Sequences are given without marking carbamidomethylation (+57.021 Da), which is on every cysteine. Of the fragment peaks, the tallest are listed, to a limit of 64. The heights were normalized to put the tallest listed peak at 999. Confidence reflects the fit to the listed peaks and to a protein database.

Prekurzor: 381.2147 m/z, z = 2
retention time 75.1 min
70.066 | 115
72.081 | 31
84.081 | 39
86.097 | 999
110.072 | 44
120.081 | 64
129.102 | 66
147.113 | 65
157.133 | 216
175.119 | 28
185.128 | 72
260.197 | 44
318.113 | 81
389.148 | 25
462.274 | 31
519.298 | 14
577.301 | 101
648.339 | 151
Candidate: LADMALK, 50% / LADMAIK, 50%
Precursor neutral mass: 760.415 Da
Fragment annotation (top candidate): [(147.113, "y1"), (260.197, "y2"), (462.274, "y4"), (577.301, "y5"), (648.339, "y6"), (185.128, "b2"), (129.102, "y1-18"), (157.133, "a2"), (318.113, "int(ADM)"), (389.148, "int(ADMA)"), (84.081, "imm K-17"), (86.097, "imm L/I")]

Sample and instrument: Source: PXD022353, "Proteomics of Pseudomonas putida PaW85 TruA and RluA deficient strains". The sample was sourced from Pseudomonas putida KT2440. Experimental condition: strain: PaW85 (KT2440 isogenic); material: whole cells; genotype: truA deletion; medium: M9 glucose + casamino acids; time: mid-log phase. The proteins were cleaved with trypsin. Recorded on LTQ Orbitrap XL.